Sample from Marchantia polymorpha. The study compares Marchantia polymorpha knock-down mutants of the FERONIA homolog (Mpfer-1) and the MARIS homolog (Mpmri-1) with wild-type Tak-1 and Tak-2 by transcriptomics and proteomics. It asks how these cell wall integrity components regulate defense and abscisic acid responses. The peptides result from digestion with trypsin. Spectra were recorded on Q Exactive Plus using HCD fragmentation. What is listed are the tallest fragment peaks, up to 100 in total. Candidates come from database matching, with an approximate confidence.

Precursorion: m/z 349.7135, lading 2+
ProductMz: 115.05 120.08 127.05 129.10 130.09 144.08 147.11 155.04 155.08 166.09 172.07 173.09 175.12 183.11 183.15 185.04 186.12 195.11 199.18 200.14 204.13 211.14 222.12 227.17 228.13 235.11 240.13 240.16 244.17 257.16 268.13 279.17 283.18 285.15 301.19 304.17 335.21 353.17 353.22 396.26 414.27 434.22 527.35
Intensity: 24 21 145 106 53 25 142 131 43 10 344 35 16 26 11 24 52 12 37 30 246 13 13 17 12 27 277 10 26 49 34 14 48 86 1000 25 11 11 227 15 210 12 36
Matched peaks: 147.11 -> y1 | 204.13 -> y2 | 301.19 -> y3 | 414.27 -> y4 | 527.35 -> y5 | 172.07 -> b2 | 285.15 -> b3 | 129.10 -> y1-H2O | 130.09 -> y1-NH3 | 186.12 -> y2-H2O | 283.18 -> y3-H2O | 396.26 -> y4-H2O | 155.04 -> b2-NH3 | 268.13 -> b3-NH3 | 144.08 -> a2 | 257.16 -> a3 | 155.08 -> internal PG | 183.15 -> internal IP-CO | 199.18 -> internal II-CO | 200.14 -> internal NI-CO | 211.14 -> internal IP | 227.17 -> internal II | 228.13 -> internal NI
Suggested sequence: GNIIPGK
Estimated confidence: 98%
Alternatives: none
Molecular formula: C31H55N9O9; Intensity explained: 74%; Bond coverage: 5 of 6; From protein: Cysteine synthase (AXG93_4510s1100, A0A176WGR1); Protein's organism: Marchantia polymorpha